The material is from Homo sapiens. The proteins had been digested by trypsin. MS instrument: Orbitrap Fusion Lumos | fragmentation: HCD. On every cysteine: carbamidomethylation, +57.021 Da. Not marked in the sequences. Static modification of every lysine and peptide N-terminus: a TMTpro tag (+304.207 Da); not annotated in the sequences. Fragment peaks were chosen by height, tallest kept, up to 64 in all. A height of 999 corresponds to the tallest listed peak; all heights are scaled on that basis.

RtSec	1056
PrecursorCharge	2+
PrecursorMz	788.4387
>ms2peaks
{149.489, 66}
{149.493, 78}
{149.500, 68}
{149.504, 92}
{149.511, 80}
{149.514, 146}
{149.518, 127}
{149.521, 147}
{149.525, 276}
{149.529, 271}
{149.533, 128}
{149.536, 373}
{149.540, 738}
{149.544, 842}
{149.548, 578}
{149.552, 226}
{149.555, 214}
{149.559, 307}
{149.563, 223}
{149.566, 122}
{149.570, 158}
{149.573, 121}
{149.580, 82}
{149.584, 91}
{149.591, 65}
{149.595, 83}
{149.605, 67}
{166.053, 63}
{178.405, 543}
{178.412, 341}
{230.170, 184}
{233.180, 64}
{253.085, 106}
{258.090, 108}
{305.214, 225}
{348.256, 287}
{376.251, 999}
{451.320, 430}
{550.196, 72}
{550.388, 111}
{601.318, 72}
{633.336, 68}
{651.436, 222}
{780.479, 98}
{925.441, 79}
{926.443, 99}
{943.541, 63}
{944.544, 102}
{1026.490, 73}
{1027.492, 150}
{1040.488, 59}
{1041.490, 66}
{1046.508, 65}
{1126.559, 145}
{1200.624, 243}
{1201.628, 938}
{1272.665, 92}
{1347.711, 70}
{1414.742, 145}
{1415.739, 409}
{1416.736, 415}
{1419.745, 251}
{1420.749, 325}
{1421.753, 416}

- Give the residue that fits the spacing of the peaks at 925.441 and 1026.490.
  A difference of 101.049 is observed; it matches threonine (T), residue mass 101.048.

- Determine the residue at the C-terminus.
  Lysine, written K.

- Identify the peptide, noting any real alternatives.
  * APCYETVK	99%

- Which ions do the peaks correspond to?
  376.251: b1, 451.320: y1, 348.256: a1, 1200.624: y7, 305.214: tag ion, 651.436: y3, 550.388: y2, 780.479: y4, 925.441: b5, 1026.490: b6, 633.336: b3, 943.541: y5

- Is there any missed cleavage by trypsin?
  Count: 0.

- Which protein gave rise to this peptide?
  Tetraspanin-4 (TSPAN4, O14817), residues 188 to 195.